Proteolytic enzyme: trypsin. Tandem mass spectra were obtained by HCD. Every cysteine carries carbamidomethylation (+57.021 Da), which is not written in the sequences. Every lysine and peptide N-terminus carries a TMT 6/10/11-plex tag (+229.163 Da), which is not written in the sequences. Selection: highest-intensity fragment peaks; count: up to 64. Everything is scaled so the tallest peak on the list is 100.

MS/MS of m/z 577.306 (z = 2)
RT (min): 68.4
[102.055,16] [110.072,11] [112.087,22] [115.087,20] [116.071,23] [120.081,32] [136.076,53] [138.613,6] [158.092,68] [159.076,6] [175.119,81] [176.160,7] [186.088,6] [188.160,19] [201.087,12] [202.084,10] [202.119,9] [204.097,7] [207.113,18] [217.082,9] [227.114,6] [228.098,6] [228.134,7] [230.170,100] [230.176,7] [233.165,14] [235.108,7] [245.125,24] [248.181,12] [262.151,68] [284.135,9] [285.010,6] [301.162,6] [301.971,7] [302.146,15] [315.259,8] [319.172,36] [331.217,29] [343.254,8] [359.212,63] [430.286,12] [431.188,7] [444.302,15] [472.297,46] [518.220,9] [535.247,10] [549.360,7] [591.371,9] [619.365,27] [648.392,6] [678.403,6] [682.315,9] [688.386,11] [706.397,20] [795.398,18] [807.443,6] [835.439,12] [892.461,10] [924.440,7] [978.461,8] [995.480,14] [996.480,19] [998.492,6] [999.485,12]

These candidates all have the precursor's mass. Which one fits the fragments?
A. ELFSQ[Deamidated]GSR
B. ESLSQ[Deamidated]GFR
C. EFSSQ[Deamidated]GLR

A fits best. Matched b and y ions stand at 12 for A, 3 for B and 3 for C.

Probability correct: 99%
Annotated peaks: 102.055 (immonium E), 112.087 (immonium R-NH3), 120.081 (immonium F), 158.092 (y1-NH3+), 175.119 (y1+), 207.113 (internal FS-CO), 217.082 (internal SQ[Deamidated]), 230.170 (intact tag), 235.108 (internal FS), 245.125 (y2-NH3+), 262.151 (y2+), 301.162 (y3-H2O+), 302.146 (y3-NH3+), 319.172 (y3+), 331.217 (a1+), 359.212 (b1+), 431.188 (y4-NH3+), 444.302 (a2+), 472.297 (b2+), 518.220 (y5-NH3+), 535.247 (y5+), 591.371 (a3+), 619.365 (b3+), 678.403 (a4+), 682.315 (y6+), 688.386 (b4-H2O+), 706.397 (b4+), 795.398 (y7+), 807.443 (a5+), 835.439 (b5+), 892.461 (b6+)